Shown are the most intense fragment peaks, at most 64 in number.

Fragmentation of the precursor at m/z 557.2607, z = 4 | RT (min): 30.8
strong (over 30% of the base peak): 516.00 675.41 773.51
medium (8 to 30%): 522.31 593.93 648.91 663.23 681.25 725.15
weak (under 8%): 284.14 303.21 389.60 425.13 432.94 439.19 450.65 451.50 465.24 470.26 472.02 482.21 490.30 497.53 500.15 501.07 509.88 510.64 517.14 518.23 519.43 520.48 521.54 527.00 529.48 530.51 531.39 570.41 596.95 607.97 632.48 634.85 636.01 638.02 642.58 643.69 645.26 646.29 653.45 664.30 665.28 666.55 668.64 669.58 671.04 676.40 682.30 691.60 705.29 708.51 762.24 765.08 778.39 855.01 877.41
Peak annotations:
y10^2+: 593.93
y11^2+ +Y: 675.41
y12^2+ +V: 725.15
y13^2+ +P: 773.51
y13^3+: 516.00
y14^2+ +Y: 855.01
b6: 681.25
b7 +P: 778.39
b6-H2O: 663.23
b6 isotope: 682.30
Peptide: SQNTSYPVYSENTDDKHLK, probability 0.90
Modifications: none; Elemental formula: C95H144N26O36; Theoretical neutral mass: 2225.0237 Da; Precursor mass error: -4.5 ppm; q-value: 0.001; From protein: Adenomatous polyposis coli protein (Apc, Q61315); Position in protein: 1068-1086; Precursor neutral mass: 2225.014 Da; Order not fixed by the main ion series: S1-S5, S10-K19

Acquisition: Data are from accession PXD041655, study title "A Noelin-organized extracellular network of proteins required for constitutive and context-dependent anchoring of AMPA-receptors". Species listed for the study: Mus musculus and Rattus norvegicus. Proteins were subjected to digestion with trypsin. Spectra were acquired by CID fragmentation. Fragment m/z values are accurate only to about 0.5.